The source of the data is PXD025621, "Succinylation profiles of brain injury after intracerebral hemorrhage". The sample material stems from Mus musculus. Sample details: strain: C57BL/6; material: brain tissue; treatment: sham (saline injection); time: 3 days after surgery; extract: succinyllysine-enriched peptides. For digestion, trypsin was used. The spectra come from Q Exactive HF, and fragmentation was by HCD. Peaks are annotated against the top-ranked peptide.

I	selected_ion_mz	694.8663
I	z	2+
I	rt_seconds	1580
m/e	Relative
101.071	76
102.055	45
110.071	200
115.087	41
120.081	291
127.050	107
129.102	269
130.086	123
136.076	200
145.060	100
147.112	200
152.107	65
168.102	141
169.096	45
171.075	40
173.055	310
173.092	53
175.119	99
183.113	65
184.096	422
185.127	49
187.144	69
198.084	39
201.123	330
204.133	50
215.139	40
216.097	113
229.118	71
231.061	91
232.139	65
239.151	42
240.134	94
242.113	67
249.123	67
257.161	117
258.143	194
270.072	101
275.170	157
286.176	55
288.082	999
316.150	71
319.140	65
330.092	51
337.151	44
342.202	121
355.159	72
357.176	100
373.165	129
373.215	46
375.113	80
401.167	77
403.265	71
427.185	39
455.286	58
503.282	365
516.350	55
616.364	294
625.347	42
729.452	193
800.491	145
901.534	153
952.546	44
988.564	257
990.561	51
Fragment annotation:
147.112 y1 +K
275.170 y2 +Q
503.282 y3 +K[Succinyl]
616.364 y4 +L
729.452 y5 +I
800.491 y6 +A
901.534 y7 +T
988.564 y8 +S
173.055 b2 +GD
288.082 b3 +D
401.167 b4 +L
129.102 y1-H2O
130.086 y1-NH3
257.161 y2-H2O
258.143 y2-NH3
270.072 b3-H2O
145.060 a2
173.092 internal-TA
183.113 internal-LS-H2O
185.127 internal-AI
201.123 internal-LS
229.118 internal-DL
231.061 internal-DD
286.176 internal-TAI
316.150 internal-DLS
342.202 internal-LK[Succinyl]
357.176 internal-K[Succinyl]Q
455.286 internal-ILK[Succinyl]
101.071 imm. Q
Possible sequences:
1) GDDLSTAILK[Succinyl]QK: very high
Monoisotopic mass: 1387.7195 Da
Matched intensity: 62%
Source protein: Transitional endoplasmic reticulum ATPase (Vcp, Q01853)
Observed mass: 1387.718 Da